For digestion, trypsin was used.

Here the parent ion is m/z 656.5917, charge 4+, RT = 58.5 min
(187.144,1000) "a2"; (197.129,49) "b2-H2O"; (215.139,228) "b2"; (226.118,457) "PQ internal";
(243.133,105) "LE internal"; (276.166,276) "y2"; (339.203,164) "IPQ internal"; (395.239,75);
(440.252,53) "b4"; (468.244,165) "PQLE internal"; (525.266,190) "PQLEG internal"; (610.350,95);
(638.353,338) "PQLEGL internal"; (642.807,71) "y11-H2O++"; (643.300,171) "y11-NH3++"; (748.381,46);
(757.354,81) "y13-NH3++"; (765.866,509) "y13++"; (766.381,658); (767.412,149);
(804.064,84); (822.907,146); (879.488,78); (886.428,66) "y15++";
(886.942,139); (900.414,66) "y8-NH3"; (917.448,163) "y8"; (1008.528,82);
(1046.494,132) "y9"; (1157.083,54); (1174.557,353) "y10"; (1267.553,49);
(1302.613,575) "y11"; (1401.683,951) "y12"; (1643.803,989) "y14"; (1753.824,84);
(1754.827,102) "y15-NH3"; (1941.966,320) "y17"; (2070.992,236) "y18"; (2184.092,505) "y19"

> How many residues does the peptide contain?
Its length is 23 residues.

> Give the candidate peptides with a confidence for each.
TIPQLEGLQIEVQQEGQGNRETR (prob. 99%)

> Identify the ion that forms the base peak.
m/z 187.144 is a2: the first 2 residues (TI), charge 1+, minus CO.

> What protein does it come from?
peptidylprolyl isomerase (SMACR_04446, A0A8S8ZUN0), residues 58 to 80.